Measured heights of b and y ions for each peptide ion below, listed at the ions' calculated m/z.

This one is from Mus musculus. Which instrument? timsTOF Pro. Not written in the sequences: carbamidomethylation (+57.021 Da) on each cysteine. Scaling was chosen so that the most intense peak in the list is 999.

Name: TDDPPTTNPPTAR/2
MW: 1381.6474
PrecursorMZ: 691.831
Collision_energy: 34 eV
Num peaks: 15
332.109 415 b3
347.204 315 y3
429.162 480 b4
444.257 355 y4
526.214 240 b5
541.309 999 y5
627.262 445 b6
655.352 595 y6
728.310 395 b7
756.400 265 y7
842.353 205 b8
857.448 265 y8
939.405 130 b9
954.500 564 y9
1051.553 285 y10

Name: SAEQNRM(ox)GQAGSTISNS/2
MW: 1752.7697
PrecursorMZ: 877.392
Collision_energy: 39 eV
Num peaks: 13
307.125 959 y3
416.178 770 b4
420.209 122 y4
521.257 459 y5
530.221 607 b5
608.289 851 y6
665.310 999 y7
686.322 594 b6
736.347 297 y8
833.357 635 b7
864.406 716 y9
921.427 486 y10
1018.437 459 b9

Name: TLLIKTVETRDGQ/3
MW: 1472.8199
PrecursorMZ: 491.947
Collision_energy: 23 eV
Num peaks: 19
319.125 229 y3
328.223 217 b3
402.696 221 y7++
441.307 233 b4
475.226 249 y4
517.267 381 y9++
569.402 156 b5
573.809 385 y10++
576.274 245 y5
630.351 999 y11++
635.872 225 b11++
664.383 325 b12++
670.450 329 b6
686.893 257 y12++
705.316 309 y6
804.385 309 y7
898.561 249 b8
905.432 253 y8
1033.527 217 y9

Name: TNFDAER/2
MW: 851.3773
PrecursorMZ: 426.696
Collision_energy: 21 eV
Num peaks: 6
304.162 567 y2
375.199 715 y3
478.193 691 b4
490.226 148 y4
637.294 752 y5
751.337 999 y6

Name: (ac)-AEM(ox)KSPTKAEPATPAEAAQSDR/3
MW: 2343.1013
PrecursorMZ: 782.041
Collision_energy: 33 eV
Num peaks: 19
472.725 999 y9++
505.237 457 y4
523.249 695 y10++
566.271 390 b10++
576.274 219 y5
647.311 228 y6
650.316 951 b12++
700.840 685 b13++
776.353 676 y7
784.885 571 b15++
803.360 304 b7
847.390 542 y8
849.406 913 b16++
870.432 457 y17++
884.925 419 b17++
913.948 323 y18++
944.443 733 y9
1045.491 352 y10
1085.502 523 b21++

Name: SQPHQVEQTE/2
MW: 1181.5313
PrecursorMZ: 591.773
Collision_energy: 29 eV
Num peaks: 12
377.167 432 y3
450.210 344 b4
506.209 230 y4
578.268 554 b5
605.278 391 y5
677.337 391 b6
733.336 304 y6
806.379 999 b7
870.395 263 y7
934.438 648 b8
967.448 385 y8
1035.485 419 b9

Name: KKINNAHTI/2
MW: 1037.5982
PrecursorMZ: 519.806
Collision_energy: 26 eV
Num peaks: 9
370.208 872 y3
441.246 816 y4
555.289 605 y5
598.367 999 b5
669.331 957 y6
669.404 324 b6
782.416 310 y7
806.463 295 b7
910.510 352 y8